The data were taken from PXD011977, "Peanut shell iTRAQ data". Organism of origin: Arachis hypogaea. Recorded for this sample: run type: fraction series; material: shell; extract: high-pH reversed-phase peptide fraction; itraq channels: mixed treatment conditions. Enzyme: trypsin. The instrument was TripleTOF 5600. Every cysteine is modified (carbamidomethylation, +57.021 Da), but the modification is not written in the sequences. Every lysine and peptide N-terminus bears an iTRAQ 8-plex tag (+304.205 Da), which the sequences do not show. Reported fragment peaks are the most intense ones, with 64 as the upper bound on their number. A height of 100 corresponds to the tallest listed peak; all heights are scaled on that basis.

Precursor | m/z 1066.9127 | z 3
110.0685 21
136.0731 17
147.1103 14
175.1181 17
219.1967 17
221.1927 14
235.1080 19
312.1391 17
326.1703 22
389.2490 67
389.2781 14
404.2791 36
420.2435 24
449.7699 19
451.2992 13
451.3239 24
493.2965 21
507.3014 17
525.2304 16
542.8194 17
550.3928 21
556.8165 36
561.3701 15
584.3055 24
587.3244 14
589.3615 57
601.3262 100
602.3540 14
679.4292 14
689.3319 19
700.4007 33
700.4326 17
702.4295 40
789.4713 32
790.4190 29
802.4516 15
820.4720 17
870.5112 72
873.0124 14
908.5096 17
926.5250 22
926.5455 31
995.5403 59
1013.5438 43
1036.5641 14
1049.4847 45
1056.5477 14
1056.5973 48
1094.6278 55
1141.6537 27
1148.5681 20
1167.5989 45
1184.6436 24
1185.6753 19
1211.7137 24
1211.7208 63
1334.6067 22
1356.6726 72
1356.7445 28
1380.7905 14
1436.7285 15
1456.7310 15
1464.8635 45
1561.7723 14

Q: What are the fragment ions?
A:
mz,ion
175.1181,y1 +R
389.2490,y3 +LT
601.3262,y5 +PD
700.4007,y6 +V
870.5112,y8 +GI
1056.5477,y10 +GE
1184.6436,y11 +Q
1356.6726,y13 +GD
404.2791,b1 +V
589.3615,b3 +GQ
789.4713,b5 +IS
926.5455,b6 +H
556.8165,b8 2+ +SV
1211.7137,b9 +V
584.3055,y5-NH3
1167.5989,y11-NH3
908.5096,b6-H2O
995.5403,b7-H2O
1094.6278,b8-H2O
1464.8635,b12-H2O
561.3701,a3
326.1703,int PDL
110.0685,imm. H

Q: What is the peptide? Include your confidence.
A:
* VGQISHSVVLGTFNVGDQGEGIVPDLTR - 99%

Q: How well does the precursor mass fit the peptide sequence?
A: The calculated m/z comes out at 1066.9069, for an error of +5.5 ppm.

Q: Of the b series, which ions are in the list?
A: b1, b3, b5, b6, b8 and b9.

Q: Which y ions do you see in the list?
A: y1, y3, y5, y6, y8, y10, y11 and y13.

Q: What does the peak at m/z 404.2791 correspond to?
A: m/z 404.2791, ion b1, the first residue (V), charge 1+.